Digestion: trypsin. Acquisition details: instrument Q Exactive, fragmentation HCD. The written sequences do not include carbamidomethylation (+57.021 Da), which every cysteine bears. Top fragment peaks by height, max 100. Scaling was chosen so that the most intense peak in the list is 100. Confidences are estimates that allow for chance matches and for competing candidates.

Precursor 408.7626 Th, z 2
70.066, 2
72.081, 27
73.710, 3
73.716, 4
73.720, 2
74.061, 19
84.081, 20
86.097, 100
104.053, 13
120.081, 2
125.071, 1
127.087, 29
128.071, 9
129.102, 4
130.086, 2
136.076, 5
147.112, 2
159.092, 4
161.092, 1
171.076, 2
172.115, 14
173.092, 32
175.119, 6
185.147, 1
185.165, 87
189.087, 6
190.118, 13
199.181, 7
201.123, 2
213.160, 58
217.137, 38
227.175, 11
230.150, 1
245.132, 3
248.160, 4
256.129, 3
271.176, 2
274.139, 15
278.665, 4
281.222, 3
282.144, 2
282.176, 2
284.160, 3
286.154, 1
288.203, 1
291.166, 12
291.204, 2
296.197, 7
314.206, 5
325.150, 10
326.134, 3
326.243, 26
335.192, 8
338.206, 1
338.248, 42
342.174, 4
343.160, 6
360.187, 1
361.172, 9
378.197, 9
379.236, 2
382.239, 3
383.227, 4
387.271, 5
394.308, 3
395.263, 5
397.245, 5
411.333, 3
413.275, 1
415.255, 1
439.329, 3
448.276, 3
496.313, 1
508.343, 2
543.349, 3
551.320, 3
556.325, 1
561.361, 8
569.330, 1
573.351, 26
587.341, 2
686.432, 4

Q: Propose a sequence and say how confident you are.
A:
1. VLSLIGSK (fairly high, 90%)

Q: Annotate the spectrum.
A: 72.081 [imm V] | 84.081 [imm K-NH3] | 86.097 [imm L/I] | 129.102 [y1-H2O] | 130.086 [y1-NH3] | 147.112 [y1] | 185.165 [a2] | 213.160 [b2] | 274.139 [y3-NH3] | 282.176 [b3-H2O] | 291.166 [y3] | 296.197 [LSL-H2O internal] | 314.206 [LSL internal] | 395.263 [b4-H2O] | 413.275 [b4] | 508.343 [b5-H2O] | 587.341 [y6-NH3]

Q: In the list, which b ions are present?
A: b2 and b4.